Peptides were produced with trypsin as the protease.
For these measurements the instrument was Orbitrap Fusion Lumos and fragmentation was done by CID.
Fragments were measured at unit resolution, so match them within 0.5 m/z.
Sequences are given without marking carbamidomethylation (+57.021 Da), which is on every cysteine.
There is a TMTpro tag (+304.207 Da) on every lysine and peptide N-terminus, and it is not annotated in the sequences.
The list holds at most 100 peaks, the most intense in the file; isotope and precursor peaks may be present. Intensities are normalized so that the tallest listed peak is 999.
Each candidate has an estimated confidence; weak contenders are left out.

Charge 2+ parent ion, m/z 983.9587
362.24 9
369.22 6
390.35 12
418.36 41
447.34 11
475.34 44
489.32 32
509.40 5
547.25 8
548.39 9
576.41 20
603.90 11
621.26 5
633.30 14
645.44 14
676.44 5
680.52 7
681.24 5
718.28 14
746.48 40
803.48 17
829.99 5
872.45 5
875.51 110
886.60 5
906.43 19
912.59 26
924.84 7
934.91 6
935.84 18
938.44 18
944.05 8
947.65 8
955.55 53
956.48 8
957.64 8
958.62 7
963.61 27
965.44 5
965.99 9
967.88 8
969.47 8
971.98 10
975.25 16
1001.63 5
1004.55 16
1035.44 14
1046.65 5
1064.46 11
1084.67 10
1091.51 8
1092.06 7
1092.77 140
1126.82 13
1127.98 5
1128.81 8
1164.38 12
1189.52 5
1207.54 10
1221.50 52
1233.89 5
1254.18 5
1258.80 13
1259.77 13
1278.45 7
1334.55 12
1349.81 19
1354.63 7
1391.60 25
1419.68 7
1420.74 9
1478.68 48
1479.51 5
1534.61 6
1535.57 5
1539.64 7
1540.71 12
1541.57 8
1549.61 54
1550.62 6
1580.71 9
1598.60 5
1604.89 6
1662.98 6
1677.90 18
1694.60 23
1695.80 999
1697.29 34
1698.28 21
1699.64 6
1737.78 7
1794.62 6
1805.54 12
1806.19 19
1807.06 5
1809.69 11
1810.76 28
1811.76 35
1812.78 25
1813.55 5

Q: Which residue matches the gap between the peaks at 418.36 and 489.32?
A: The difference is 70.96, which corresponds to alanine (A), residue mass 71.04.

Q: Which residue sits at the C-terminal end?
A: Arginine [R].

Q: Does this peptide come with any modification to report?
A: No reportable modification.

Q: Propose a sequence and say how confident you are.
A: LASGLGCEPCACDPR
Confidence in the match: 0.99

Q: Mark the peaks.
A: 418.36 -> b1 | 489.32 -> b2 | 746.48 -> b5 | 875.51 -> y7 | 963.61 -> b7 | 1092.77 -> b8 | 1221.50 -> y10 | 1391.60 -> y12 | 1478.68 -> y13 | 1479.51 -> y13 isotope | 1549.61 -> y14 | 1550.62 -> y14 isotope | 1695.80 -> b13

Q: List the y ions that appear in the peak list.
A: y7, y10, y12, y13 and y14.

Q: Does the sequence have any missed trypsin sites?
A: Count: 0.

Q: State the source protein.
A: Laminin subunit beta-3 (Lamb3, Q61087), residues 469 to 483.

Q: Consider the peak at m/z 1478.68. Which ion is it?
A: m/z 1478.68 is due to y13, that is, the last 13 residues (SGLGCEPCACDPR), charge 1+.